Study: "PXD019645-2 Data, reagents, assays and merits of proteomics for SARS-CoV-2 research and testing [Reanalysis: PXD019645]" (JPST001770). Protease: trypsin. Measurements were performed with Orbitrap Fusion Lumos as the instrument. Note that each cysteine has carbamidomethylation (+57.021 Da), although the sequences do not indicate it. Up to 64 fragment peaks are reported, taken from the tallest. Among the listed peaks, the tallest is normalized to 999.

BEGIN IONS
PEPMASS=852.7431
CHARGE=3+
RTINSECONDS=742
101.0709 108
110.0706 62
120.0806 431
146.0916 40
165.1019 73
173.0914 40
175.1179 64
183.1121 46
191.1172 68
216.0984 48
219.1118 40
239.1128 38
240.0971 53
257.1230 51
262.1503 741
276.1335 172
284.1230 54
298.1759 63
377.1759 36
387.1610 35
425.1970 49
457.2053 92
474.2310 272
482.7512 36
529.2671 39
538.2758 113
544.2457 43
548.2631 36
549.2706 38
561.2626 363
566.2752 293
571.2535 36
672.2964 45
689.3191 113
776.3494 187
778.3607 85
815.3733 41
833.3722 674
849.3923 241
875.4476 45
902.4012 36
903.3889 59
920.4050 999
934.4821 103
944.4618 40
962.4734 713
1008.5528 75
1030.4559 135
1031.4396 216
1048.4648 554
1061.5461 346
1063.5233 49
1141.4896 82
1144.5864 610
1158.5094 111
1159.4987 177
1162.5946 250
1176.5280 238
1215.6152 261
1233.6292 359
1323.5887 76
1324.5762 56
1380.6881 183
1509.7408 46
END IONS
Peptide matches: {"SPLMHPDALVTAFQQSGSQSPDSR": "very strong"}
Modified residues: none
Formula: C108H170N32O38S
Theoretical neutral mass: 2555.2075 Da
Explained intensity: 92%
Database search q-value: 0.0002
Precursor neutral mass: 2555.207 Da
Stretches of unproven order: S1-L3, M4-H5, P6-D7
Peak annotations:
175.1179	y1
262.1503	y2
377.1759	y3
474.2310	y4
561.2626	y5
689.3191	y6
776.3494	y7
833.3722	y8
920.4050	y9
1048.4648	y10
1176.5280	y11
1323.5887	y12
298.1759	b3
566.2752	b5
778.3607	b7
849.3923	b8
425.1970	b8^2
962.4734	b9
1061.5461	b10
1162.5946	b11
1233.6292	b12
1380.6881	b13
457.2053	y4-NH3
672.2964	y6-NH3
815.3733	y8-H2O
902.4012	y9-H2O
903.3889	y9-NH3
1030.4559	y10-H2O
1031.4396	y10-NH3
1158.5094	y11-H2O
1159.4987	y11-NH3
548.2631	b5-H2O
944.4618	b9-H2O
1144.5864	b11-H2O
1215.6152	b12-H2O
538.2758	a5
934.4821	a9
173.0914	internal-TA
191.1172	internal-AF-CO
216.0984	internal-QS
219.1118	internal-AF
257.1230	internal-QQ
276.1335	internal-FQ
284.1230	internal-PDA
101.0709	imm. Q
110.0706	imm. H
120.0806	imm. F